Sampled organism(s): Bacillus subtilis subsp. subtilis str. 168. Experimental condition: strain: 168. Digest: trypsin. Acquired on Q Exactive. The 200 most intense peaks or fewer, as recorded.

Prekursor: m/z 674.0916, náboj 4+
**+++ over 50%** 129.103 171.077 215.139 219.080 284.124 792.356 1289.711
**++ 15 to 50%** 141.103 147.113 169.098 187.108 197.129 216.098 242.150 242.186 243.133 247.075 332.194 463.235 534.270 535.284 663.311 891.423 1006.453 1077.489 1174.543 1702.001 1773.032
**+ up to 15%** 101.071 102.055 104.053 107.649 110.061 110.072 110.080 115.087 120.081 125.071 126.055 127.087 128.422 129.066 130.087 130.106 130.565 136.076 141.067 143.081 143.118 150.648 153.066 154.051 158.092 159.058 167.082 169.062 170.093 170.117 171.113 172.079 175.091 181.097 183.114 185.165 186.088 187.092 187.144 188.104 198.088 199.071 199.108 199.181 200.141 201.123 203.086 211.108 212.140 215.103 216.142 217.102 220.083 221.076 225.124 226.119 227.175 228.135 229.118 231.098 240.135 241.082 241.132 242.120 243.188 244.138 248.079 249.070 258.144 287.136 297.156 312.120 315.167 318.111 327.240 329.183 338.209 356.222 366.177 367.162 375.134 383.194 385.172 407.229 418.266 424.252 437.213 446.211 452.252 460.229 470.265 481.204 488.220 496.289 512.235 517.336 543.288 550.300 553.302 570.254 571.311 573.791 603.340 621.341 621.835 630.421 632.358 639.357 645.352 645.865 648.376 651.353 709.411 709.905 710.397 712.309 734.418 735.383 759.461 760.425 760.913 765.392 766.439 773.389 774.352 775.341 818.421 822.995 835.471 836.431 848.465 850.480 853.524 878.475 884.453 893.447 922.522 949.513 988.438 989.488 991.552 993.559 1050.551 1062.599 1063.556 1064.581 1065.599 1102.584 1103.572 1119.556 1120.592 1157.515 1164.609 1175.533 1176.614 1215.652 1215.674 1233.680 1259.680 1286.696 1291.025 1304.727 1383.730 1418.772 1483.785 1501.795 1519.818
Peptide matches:
1) ELLNTLADHLLANTPADVEEAMGQK (0.99)
Modified residues: none | Chemical formula: C115H189N31O41S | Mass error: -0.2 ppm | Intensity explained: 57% | Cleavages seen: 18 of 24 | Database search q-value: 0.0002 | Protein match: Elongation factor Ts (tsf, P80700) | Protein's organism: Bacillus subtilis | Precursor neutral mass: 2692.337 Da | Stretches of unproven order: E1-L2, L6-L10, G23-Q24
Matched peaks: 284.12 PAD internal | 792.36 y7+ | 129.10 y1-H2O+ | 215.14 a2+ | 663.31 y6+ | 332.19 y3+ | 1006.45 y9+ | 243.13 b2+ | 1174.54 y11+ | 534.27 y5+ | 463.24 y4+ | 1077.49 y10+ | 187.11 DV-CO internal | 147.11 y1+ | 141.10 PA-CO internal | 891.42 y8+ | 169.10 PA internal | 216.10 NT internal | 553.30 b5-H2O+ | 228.14 LN internal | 1233.68 b11+ | 385.17 TPAD internal | 102.06 a1+ | 258.14 y2-NH3+ | 186.09 AN internal | 1501.80 b14-H2O+ | 130.09 y1-NH3+ | 104.05 immonium M | 1215.67 b11-H2O+ | 1120.59 b10+ | 1304.73 b12+ | 225.12 b2-H2O+ | 287.14 ANT internal | 774.35 y7-H2O+ | 383.19 PADV internal | 229.12 VE internal | 1418.77 b13+ | 1286.70 b12-H2O+ | 338.21 b3-H2O+ | 571.31 b5+ | 188.10 NT-CO internal | 198.09 NT-H2O internal | 775.34 y7-NH3+ | 215.10 DV internal | 1102.58 b10-H2O+ | 201.12 VE-CO internal | 216.14 a2+ M+1 | 893.45 b17-NH3++ | 315.17 y3-NH3+ | 437.21 y8-H2O++ | 1103.57 b10-NH3+ | 329.18 LNT internal | 130.11 y1-H2O+ M+1 | 452.25 b4-H2O+ | 171.11 TP-CO internal | 356.22 b3+ | 110.07 immonium H | 446.21 y8++ | 175.09 AM-CO internal | 244.14 b2+ M+1 | 512.24 PADVE internal | 366.18 DHL internal | 199.18 LL-CO internal | 199.11 TP internal | 203.09 AM internal | 227.18 LL internal | 101.07 immonium Q | 470.27 b4+ | 181.10 TP-H2O internal | 187.09 AN internal M+1 | 988.44 y9-H2O+ | 200.14 LN-CO internal | 1519.82 b14+ | 1157.52 y11-NH3+ | 217.10 NT internal M+1 | 211.11 VE-H2O internal | 158.09 AN-CO internal